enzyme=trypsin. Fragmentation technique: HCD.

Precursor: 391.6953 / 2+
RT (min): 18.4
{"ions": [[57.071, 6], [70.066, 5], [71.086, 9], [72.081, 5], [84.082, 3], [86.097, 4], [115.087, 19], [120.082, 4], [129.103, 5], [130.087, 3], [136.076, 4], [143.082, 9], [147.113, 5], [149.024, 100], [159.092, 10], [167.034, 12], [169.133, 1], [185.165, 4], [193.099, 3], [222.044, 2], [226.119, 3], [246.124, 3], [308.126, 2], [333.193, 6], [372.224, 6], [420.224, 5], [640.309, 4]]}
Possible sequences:
  AAGYSWK: 98%
Chemical formula: C37H51N9O10
Monoisotopic mass: 781.3759 Da
Mass error: +0.2 ppm
Bond coverage: 4 of 6
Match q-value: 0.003
Measured neutral mass: 781.376 Da
Explained peaks:
115.087  a(2)
159.092  imm(W)
143.082  b(2)
333.193  y(2)
147.113  y(1)
420.224  y(3)
129.103  y(1)-18
640.309  y(5)
136.076  imm(Y)
84.082  imm(K-17)
130.087  y(1)-17
308.126  internal GYS